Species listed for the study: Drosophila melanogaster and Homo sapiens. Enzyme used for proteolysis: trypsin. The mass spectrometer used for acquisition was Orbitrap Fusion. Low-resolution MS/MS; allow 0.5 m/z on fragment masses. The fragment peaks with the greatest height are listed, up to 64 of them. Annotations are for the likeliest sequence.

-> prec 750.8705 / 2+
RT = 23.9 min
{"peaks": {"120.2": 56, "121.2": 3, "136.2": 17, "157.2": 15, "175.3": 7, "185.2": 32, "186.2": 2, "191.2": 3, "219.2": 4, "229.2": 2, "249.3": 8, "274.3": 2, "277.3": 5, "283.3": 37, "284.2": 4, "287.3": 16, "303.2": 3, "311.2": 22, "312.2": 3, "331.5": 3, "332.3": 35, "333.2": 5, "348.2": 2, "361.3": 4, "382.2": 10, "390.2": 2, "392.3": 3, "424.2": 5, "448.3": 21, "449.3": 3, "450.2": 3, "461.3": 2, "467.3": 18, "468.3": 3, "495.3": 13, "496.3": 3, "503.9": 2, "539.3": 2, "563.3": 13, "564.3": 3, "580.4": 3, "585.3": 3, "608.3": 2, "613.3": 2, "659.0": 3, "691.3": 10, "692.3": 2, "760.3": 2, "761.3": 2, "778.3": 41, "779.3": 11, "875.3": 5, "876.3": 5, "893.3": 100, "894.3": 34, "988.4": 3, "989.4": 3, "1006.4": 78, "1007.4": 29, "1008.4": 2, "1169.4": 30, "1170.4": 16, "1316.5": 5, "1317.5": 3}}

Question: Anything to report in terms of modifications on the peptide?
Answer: No.

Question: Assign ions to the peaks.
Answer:
175.3,y1
274.3,y2
361.3,y3
448.3,y4
563.3,y5
691.3,y6
778.3,y7
893.3,y8
1006.4,y9
503.9,y9++
1169.4,y10
585.3,y10++
1316.5,y11
659.0,y11++
185.2,b2
332.3,b3
495.3,b4
608.3,b5
760.3,y7-H2O
761.3,y7-NH3
875.3,y8-H2O
876.3,y8-NH3
988.4,y9-H2O
467.3,a4
580.4,a5
157.2,a2 or y1-H2O
120.2,imm F
136.2,imm Y
449.3,y4 13C
496.3,b4 13C
564.3,y5 13C
692.3,y6 13C
779.3,y7 13C
894.3,y8 13C
1007.4,y9 13C
1170.4,y10 13C
1317.5,y11 13C

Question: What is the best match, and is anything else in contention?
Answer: LAFYIDSQDSSVR (almost certain)

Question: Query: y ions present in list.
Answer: y1, y2, y3, y4, y5, y6, y7, y8, y9, y10 and y11.